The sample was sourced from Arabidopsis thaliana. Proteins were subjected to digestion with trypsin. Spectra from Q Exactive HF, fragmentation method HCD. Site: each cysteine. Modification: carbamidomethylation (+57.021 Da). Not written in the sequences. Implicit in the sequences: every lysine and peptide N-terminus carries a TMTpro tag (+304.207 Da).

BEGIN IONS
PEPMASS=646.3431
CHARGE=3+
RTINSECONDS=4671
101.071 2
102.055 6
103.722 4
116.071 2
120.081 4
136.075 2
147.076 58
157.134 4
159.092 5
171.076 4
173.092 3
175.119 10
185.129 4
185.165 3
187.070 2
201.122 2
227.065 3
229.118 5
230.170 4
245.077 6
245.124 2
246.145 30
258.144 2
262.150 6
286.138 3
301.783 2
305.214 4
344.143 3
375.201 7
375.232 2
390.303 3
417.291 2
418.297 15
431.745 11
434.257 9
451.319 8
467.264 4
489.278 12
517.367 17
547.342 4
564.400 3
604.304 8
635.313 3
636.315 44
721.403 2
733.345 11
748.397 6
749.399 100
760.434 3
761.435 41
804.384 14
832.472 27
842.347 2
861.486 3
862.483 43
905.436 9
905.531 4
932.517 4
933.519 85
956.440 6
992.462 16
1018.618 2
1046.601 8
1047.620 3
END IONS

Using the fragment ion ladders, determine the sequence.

Given a precursor m/z of 646.3431 and a charge of 3+, the neutral mass equals 1936.007 Da.

Take water plus a proton (19.018) as the start and read the y series from the C-terminus:
y1 175.119: +156.101 = R
y2 262.150: +87.031 = S
y3 375.232: +113.082 = L/I
y4 489.278: +114.046 = N
y5 604.304: +115.026 = D
y6 733.345: +129.041 = E
y7 804.384: +71.039 = A
y8 905.436: +101.052 = T
y9 992.462: +87.026 = S
From the last y ion up to MH+: 944.55 = an open gap

b ladder from the N-terminus, baseline proton = 1.007:
b1 418.297: +417.290 = L/I with the terminal +304.21
b2 517.367: +99.070 = V
b4 761.435: +244.068 = perhaps D + E (order unknown)
b5 832.472: +71.037 = A

The complement of y 992.462 lies 113.09 from b 832.472: L/I

Together the steps give LV<gap 244.068>ALSTAEDNLSR, with each open stretch written as its mass. Each L may be isoleucine.

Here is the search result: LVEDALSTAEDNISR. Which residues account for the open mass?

Gap 244.068 -> ED (244.070)
Total: 1936.007 Da calculated, 1936.007 Da from the precursor.

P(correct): 99%
Assignments:
ion	m/z
b4	761.435
b5	832.472
b2	517.367
y9	992.462
b1	418.297
y7	804.384
y4	489.278
y6	733.345
y1	175.119
y8	905.436
y5	604.304
y2	262.150
imm. E	102.055
whole tag	305.214
a1	390.303
int. VED	344.143
y2-NH3	245.124
y3	375.232